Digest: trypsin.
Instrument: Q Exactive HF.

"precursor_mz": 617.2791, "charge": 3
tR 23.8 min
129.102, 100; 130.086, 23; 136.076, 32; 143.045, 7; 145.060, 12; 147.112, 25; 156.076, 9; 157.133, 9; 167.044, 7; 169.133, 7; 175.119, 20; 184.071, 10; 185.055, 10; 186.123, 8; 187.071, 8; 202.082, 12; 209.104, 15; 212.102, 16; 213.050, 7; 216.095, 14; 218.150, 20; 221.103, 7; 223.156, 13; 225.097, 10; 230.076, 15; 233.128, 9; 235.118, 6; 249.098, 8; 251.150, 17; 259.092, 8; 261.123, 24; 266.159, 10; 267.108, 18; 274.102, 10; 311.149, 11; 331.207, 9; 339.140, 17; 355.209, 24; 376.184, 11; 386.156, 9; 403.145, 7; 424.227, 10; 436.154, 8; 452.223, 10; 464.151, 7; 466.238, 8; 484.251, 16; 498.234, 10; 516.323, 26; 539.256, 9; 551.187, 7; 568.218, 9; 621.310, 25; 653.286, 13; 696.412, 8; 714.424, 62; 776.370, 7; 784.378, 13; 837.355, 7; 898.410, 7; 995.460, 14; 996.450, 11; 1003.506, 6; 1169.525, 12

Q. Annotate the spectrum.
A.
y1-H2O 129.102
Imm-Y 136.076
y1 147.112
y5 621.310
y3 355.209
y1-NH3 130.086
y2 218.150
int. GGSH 339.140
y4 484.251
b2 230.076
y8 995.460
y6 784.378
a2 202.082
y10 1169.525
y8++ 498.234
b6 568.218
y4-H2O 466.238
y7 898.410
b6-NH3 551.187
b2-NH3 213.050
b9-H2O 837.355

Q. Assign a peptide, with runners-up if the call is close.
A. NDGGSHISSPNYHEHAK - confident, 99%

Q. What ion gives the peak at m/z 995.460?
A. For m/z 995.460, the assignment is y8: the last 8 residues (PNYHEHAK), charge 1+.

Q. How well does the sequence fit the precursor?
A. Theory gives m/z 617.2786; the error is then +0.8 ppm.